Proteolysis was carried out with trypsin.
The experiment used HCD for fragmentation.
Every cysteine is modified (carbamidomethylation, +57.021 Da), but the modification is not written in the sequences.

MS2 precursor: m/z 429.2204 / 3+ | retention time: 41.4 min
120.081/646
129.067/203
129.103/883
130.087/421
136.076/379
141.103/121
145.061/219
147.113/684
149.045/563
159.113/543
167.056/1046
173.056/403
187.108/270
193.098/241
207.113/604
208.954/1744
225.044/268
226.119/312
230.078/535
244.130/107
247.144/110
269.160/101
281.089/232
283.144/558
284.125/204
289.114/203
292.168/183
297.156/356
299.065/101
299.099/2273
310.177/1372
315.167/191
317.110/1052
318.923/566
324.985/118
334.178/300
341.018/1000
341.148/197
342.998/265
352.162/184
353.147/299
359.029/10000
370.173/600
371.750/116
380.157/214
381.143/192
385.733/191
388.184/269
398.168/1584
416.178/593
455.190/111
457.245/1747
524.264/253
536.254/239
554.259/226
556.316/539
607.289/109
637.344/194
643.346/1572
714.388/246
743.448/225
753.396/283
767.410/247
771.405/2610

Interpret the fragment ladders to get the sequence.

Since the precursor at m/z 429.2204 has charge 3+, its neutral mass is 1284.639 Da.

y series, read from the C-terminus, beginning at water plus a proton (19.018):
y1 147.113: +128.095 = K
y2 310.177: +163.064 = Y
y3 457.245: +147.068 = F
y4 556.316: +99.071 = V
y5 643.346: +87.030 = S
y6 714.388: +71.042 = A
y7 771.405: +57.017 = G
From the last y ion to the whole peptide (MH+): 514.24 = an open gap

From the N-terminus, the b series, with one proton (1.007) as its origin:
b2 173.056: +172.049 = a gap, perhaps D + G
b3 230.078: +57.022 = G
b4 317.110: +87.032 = S
b5 416.178: +99.068 = V

b 416.178 plus y 771.405 differs from the neutral mass plus two protons by 99.07 = V

These steps get as far as {172.049}GSVVGASVFYK, leaving the gaps open.

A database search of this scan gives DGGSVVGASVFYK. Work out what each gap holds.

The gap of 172.049 is DG, calculated 172.048.
Whole peptide: calculated 1284.635 Da, measured 1284.639.

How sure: confident
Matched peaks: immonium F at 120.081, int. GA at 129.067, y1-H2O at 129.103, y1-NH3 at 130.087, immonium Y at 136.076, a2 at 145.061, y1 at 147.113, int. SV-CO at 159.113, b2 at 173.056, int. SV at 187.108, int. GSV-H2O at 226.119, b3 at 230.078, int. GSV at 244.130, int. VF at 247.144, a4 at 289.114, y2-H2O at 292.168, b4-H2O at 299.099, y2 at 310.177, int. VGAS at 315.167, b4 at 317.110, int. SVF at 334.178, a5 at 388.184, b5-H2O at 398.168, b5 at 416.178, y3 at 457.245, b7-H2O at 554.259, y4 at 556.316, y5 at 643.346, y6 at 714.388, y7-H2O at 753.396, y7 at 771.405